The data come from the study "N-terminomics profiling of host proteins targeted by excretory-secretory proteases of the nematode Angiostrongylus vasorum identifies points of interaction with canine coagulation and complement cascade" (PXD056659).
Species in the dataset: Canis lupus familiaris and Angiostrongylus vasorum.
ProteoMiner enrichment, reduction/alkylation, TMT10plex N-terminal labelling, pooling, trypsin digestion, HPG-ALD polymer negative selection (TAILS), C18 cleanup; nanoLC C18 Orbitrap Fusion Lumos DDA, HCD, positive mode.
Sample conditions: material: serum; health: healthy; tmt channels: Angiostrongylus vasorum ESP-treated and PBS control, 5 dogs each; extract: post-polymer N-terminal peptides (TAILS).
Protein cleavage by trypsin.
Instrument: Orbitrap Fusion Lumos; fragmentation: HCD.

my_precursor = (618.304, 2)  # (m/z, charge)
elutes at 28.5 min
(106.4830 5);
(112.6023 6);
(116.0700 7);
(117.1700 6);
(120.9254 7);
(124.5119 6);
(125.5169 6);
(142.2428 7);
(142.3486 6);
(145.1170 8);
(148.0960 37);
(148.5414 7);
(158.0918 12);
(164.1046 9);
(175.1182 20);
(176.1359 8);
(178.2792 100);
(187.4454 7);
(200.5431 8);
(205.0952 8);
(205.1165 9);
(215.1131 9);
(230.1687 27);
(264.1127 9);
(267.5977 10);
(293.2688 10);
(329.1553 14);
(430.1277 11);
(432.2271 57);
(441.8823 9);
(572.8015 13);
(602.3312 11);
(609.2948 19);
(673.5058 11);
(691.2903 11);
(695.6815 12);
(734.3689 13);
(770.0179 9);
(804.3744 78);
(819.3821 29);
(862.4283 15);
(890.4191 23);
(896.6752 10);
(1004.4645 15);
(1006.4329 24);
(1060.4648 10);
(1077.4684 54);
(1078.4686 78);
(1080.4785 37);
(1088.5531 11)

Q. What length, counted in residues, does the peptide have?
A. Residues: 11.

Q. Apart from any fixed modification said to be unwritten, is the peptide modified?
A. Yes. Reportable: a TMT 6/10/11-plex tag on the N-terminus and carbamidomethylation on C5.

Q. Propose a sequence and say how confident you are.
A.
#1 (tmt)-SDLGC(cam)GAGGGR, probability 0.99

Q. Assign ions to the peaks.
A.
* 158.0918 = y1-NH3
* 175.1182 = y1
* 215.1131 = y2-NH3
* 230.1687 = intact tag
* 329.1553 = y4-NH3
* 432.2271 = b2
* 602.3312 = b4
* 609.2948 = parent-H2O++
* 691.2903 = y8
* 804.3744 = y9
* 819.3821 = b6
* 862.4283 = a7
* 890.4191 = b7
* 1004.4645 = b9

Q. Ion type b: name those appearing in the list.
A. b2, b4, b6, b7 and b9.